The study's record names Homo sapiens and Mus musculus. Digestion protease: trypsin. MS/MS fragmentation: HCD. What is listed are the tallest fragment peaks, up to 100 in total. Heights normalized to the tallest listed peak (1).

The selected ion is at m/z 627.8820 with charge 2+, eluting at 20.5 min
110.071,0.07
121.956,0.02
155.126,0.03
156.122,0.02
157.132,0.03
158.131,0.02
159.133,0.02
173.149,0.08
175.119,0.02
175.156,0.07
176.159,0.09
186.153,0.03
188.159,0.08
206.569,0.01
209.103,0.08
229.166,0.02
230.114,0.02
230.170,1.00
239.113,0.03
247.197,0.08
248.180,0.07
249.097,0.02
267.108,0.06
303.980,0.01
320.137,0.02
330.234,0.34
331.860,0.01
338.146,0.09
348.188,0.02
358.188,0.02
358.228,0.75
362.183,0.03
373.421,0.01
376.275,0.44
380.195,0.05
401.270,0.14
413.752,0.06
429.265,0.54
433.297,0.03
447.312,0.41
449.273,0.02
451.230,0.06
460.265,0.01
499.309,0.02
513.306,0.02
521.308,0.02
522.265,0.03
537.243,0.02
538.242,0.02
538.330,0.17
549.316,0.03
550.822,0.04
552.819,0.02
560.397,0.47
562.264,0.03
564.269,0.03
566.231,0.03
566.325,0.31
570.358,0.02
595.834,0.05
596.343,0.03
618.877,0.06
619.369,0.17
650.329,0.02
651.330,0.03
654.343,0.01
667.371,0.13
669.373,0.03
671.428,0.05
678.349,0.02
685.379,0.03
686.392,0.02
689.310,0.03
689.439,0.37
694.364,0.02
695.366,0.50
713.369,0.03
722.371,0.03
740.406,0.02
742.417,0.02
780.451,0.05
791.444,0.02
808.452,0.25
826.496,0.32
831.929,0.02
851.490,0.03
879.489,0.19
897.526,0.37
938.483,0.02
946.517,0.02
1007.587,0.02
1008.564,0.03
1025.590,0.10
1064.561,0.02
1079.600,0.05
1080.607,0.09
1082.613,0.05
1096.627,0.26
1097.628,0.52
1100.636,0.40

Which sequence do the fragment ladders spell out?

Precursor (2+) at m/z 627.8820: neutral mass 1253.749 Da.

Starting from water plus a proton (19.018), the y series reads from the C-terminus:
y1 376.275: +357.257 = K(+229.16)
y2 447.312: +71.037 = A
y3 560.397: +113.085 = L/I
y4 689.439: +129.042 = E
y5 826.496: +137.057 = H
Whole peptide (MH+) minus the last y ion: 428.26 = tentatively A + Q, after taking off the terminal +229.16, order unknown

b series, read from the N-terminus, starting from a proton (1.007):
b1 358.228: +357.221 = Q with the terminal +229.16
b2 429.265: +71.037 = A
b3 566.325: +137.060 = H
b4 695.366: +129.041 = E
b5 808.452: +113.086 = L/I
b6 879.489: +71.037 = A
Delta mass, final b ion to full peptide (MH+ minus water): 357.26 = K(+229.16)

It matches (tmt)-QAHELAK(tmt), which is 1253.750 Da by calculation. The ladders do not distinguish L from I.

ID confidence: 0.99
Identified fragments:
imm H: 110.071
int. AH: 209.103
tag ion: 230.170
int. HE-CO: 239.113
int. HE-H2O: 249.097
int. HE: 267.108
int. AHE-H2O: 320.137
a1: 330.234
int. AHE: 338.146
b4++: 348.188
b1: 358.228
int. HEL-H2O: 362.183
y1: 376.275
int. HEL: 380.195
a2: 401.270
y5++: 413.752
b2: 429.265
y2: 447.312
y6++: 449.273
int. AHEL: 451.230
a3: 538.330
y3: 560.397
b3: 566.325
p-H2O++: 618.877
p-NH3++: 619.369
a4: 667.371
y4-H2O: 671.428
y4: 689.439
b4: 695.366
a5: 780.451
b5: 808.452
y5: 826.496
a6: 851.490
b6: 879.489